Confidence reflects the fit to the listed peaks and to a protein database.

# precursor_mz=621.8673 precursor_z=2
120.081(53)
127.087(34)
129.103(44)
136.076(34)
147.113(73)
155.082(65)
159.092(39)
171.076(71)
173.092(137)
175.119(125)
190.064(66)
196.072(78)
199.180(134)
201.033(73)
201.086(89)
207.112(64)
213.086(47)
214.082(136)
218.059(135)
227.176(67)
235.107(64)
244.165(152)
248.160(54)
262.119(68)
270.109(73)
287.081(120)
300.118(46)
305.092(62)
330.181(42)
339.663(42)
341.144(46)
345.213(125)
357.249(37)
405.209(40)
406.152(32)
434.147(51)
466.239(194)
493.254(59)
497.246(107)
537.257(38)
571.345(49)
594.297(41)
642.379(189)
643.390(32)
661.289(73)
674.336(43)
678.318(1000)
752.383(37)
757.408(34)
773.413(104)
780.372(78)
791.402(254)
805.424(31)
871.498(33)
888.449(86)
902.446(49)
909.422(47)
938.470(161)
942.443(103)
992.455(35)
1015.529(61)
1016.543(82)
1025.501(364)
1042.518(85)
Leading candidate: LLEQIKELEK (outside chance)
Fragment annotation: 129.103 [y1-H2O], 147.113 [y1], 199.180 [a2], 227.176 [b2], 1016.543 [y8]
Probable co-eluting peptide: GC(cam)SFLPDQYR, charge 2, m/z 621.78; its peaks: 175.119 [y1], 218.059 [b2], 305.092 [b3], 466.239 [y3], 678.318 [y5], 791.402 [y6], 938.470 [y7], 1025.501 [y8]

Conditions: Biological source: Bos taurus. The sample: strain: Holstein; material: rumen epithelium. Enzyme: trypsin. Note that the data were acquired on Q Exactive HF with HCD fragmentation.